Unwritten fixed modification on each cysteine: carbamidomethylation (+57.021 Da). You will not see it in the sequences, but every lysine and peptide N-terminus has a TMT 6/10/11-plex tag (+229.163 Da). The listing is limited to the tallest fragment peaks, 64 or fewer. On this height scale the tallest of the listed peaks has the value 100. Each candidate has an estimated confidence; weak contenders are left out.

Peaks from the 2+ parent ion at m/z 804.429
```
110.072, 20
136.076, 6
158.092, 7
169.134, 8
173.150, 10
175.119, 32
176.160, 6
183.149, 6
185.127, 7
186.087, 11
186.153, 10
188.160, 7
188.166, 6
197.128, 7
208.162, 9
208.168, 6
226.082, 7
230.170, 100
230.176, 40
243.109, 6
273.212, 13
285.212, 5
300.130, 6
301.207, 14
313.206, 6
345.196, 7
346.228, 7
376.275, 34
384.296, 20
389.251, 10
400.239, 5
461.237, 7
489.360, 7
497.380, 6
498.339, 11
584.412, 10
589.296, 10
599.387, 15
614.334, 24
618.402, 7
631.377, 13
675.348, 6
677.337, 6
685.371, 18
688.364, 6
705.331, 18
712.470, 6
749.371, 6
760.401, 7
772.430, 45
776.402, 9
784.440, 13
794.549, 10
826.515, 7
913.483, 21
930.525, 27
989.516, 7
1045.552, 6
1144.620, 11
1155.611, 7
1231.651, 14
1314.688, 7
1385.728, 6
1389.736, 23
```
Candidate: M(ox)SVDAVEIETLR (99%)
PTMs: oxidation on M1
Calculated monoisotopic mass: 1606.8439 Da
Explained intensity: 43%
Bond coverage: 8 of 11
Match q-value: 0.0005
Protein match: General transcription factor II-I (GTF2I, P78347)
Location: 102-113
Precursor neutral mass: 1606.843 Da
Residues the ladder does not order: V6-E7, I8-E9, T10-L11
Fragment matches: whole tag = 230.170, precursor-CH4SO^2+ = 772.430, y1 = 175.119, y8 = 930.525, b4-CH4SO = 614.334, b7-CH4SO = 913.483, b5-CH4SO = 685.371, y11 = 1231.651, y5 = 631.377, b6-CH4SO = 784.440, y10 = 1144.620, y3 = 389.251, y1-NH3 = 158.092, b9-CH4SO = 1155.611, b5 = 749.371, y9 = 1045.552, b2-CH4SO = 400.239

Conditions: organism=Homo sapiens. The digestion used trypsin. Instrument: Q Exactive HF (fragmentation by HCD).